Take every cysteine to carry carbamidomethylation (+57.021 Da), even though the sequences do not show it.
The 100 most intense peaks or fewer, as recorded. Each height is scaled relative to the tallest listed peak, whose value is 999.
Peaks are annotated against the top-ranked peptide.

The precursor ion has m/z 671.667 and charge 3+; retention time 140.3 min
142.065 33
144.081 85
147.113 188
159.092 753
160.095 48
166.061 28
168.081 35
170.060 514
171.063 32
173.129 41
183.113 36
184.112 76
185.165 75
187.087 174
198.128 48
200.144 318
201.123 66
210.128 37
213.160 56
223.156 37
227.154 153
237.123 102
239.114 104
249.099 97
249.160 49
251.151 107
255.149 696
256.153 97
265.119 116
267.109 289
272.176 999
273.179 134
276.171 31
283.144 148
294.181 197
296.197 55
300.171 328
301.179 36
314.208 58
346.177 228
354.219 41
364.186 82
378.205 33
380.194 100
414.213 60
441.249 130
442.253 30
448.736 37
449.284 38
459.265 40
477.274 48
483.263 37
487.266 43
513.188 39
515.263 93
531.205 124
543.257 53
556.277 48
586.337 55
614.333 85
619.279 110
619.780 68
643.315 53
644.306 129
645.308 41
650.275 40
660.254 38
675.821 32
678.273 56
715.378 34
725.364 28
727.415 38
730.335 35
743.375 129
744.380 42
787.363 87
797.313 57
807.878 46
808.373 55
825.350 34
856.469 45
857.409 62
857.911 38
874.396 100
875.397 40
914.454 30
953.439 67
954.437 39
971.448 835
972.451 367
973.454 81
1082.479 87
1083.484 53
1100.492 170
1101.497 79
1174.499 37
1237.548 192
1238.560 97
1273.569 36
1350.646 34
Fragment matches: 147.113 -> y1 +K; 294.181 -> y2 +F; 441.249 -> y3 +F; 556.277 -> y4 +D; 643.315 -> y5 +S; 730.335 -> y6 +S; 787.363 -> y7 +G; 874.396 -> y8 +S; 971.448 -> y9 +P; 1100.492 -> y10 +E; 1237.548 -> y11 +H; 619.279 -> y11 2+; 675.821 -> y12 2+ +I; 807.878 -> y14 2+ +TY; 857.409 -> y15 2+ +V; 300.171 -> b2 +WL; 276.171 -> y2-H2O; 953.439 -> y9-H2O; 1082.479 -> y10-H2O; 272.176 -> a2; 173.129 -> internal-VT-CO; 183.113 -> internal-VT-H2O; 185.165 -> internal-LV-CO; 201.123 -> internal-VT; 213.160 -> internal-LV; 223.156 -> internal-IH-CO; 237.123 -> internal-TY-CO; 239.114 -> internal-HE-CO; 249.099 -> internal-HE-H2O; 251.151 -> internal-IH; 265.119 -> internal-TY; 267.109 -> internal-HE; 296.197 -> internal-LVT-H2O; 314.208 -> internal-LVT; 346.177 -> internal-VTY-H2O; 364.186 -> internal-VTY; 378.205 -> internal-TYI; 380.194 -> internal-IHE; 414.213 -> internal-YIH; 477.274 -> internal-LVTY; 515.263 -> internal-TYIH; 531.205 -> internal-PSGSSD; 543.257 -> internal-YIHE; 159.092 -> W immonium; 160.095 -> W immonium isotope; 273.179 -> a2 isotope; 442.253 -> y3 isotope; 619.780 -> y11 2+ isotope; 857.911 -> y15 2+ isotope; 875.397 -> y8 isotope; 954.437 -> y9-H2O isotope; 972.451 -> y9 isotope; 973.454 -> y9 2nd isotope; 1083.484 -> y10-H2O isotope; 1101.497 -> y10 isotope; 1238.560 -> y11 isotope
Peptide call: WLVTYIHEPSGSSDFFK
Estimated probability: 99%
PTMs: none; Chemical formula: C96H133N21O27; Calculated monoisotopic mass: 2011.9680 Da; Intensity explained: 66%; Cleavages seen: 14 of 16; Order not fixed by the main ion series: W1-L2, T4-Y5

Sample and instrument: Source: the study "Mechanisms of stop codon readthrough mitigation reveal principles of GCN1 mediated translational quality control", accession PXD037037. Species listed for the study: Caenorhabditis elegans and Homo sapiens. Enzyme used for proteolysis: trypsin. MS2 spectra: HCD, acquired on Q Exactive HF.